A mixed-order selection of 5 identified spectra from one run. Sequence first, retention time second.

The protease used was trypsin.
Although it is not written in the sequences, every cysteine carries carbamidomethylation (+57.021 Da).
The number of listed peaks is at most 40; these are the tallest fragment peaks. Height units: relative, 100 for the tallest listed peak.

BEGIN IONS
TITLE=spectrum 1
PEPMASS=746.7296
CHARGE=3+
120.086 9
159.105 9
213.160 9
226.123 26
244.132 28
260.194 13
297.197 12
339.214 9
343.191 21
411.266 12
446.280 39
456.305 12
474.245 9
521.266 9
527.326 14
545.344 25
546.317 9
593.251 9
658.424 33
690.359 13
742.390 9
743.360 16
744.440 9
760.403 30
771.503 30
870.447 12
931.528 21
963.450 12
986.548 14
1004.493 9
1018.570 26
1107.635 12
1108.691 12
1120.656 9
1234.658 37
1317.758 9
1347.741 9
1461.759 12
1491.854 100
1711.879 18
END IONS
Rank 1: GSVVLAYSGGLDTSCILVWLK
Confidence: 0.99
Runners-up: none
Labelled peaks:
y2 260.19
y3 446.28
y4 545.34
y5 658.42
y6 771.50
y7 931.53
y8 1018.57
y10 1234.66
y11 1347.74
y13 1461.76
y15 1711.88
b3 244.13
b4 343.19
b6 527.33
b3-H2O 226.12
b11-H2O 986.55
int(VL) 213.16
Recorded at 72.0 min

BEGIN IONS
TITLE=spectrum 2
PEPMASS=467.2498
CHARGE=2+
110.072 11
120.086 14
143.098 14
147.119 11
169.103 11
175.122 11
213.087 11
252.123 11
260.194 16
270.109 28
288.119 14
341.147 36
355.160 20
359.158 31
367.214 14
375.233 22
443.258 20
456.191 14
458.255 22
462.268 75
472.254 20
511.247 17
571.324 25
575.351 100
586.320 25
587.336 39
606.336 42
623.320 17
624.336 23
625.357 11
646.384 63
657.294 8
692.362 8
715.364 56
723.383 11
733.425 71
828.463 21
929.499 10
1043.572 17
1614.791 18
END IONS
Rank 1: (ac)-SASALSSIR
Confidence: 0.90
Runners-up: none
Labelled peaks:
y3 375.23
y4 462.27
y5 575.35
y6 646.38
y7 733.43
y7^2 367.21
b3 288.12
b4 359.16
b3-H2O 270.11
b4-H2O 341.15
prec-H2O^2 458.26
Recorded at 40.0 min

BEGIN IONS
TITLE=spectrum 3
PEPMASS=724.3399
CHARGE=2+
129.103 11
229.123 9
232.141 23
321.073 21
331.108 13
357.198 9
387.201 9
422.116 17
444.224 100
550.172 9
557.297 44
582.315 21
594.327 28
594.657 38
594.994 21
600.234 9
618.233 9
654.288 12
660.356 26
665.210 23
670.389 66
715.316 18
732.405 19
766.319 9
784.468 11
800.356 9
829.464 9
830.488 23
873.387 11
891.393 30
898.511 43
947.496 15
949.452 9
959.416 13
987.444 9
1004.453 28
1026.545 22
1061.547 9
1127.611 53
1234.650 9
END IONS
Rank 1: CCTQDILLPDGR
Confidence: 0.90
Runners-up: none
Labelled peaks:
y2 232.14
y4 444.22
y5 557.30
y6 670.39
y8 898.51
y9 1026.55
y10 1127.61
b2 321.07
b3 422.12
b4 550.17
b5 665.21
b8 1004.45
b8-NH3 987.44
Recorded at 39.2 min

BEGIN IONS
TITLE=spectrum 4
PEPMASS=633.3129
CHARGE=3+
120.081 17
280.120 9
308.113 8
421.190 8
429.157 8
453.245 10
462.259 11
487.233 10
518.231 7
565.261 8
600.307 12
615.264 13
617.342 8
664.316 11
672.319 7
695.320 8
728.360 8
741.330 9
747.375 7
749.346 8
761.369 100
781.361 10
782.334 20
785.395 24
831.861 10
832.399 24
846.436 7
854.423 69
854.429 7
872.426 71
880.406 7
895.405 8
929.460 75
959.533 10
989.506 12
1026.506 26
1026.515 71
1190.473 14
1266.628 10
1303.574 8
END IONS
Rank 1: IPNQFQGSPPAPSDESVK
Confidence: 0.99
Runners-up: none
Labelled peaks:
y4 462.26
y6 664.32
y7 761.37
y8 832.40
y9 929.46
y10 1026.51
b4 453.25
b5 600.31
b6 728.36
b7 785.40
b8 872.43
b8-H2O 854.42
int(PNQF) 487.23
int(PPAPSD) 565.26
int(PSDESV) 615.26
imm F 120.08
Recorded at 34.5 min

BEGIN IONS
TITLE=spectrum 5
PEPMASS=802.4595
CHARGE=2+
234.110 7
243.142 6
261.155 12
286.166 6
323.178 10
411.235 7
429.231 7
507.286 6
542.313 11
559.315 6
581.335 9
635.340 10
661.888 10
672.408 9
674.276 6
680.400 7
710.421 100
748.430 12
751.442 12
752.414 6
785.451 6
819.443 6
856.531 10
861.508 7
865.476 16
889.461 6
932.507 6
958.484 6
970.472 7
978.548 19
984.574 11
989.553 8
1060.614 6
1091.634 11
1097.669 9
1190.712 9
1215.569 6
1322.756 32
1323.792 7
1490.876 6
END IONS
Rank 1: (ac)-AAPPQLQALLQAVNK
Confidence: 0.99
Runners-up: none
Labelled peaks:
y2 261.16
y5 559.32
y6 672.41
y8 856.53
y9 984.57
y10 1097.67
y12 1322.76
y12^2 661.89
y13^2 710.42
y14 1490.88
b8 819.44
b9 932.51
Recorded at 72.9 min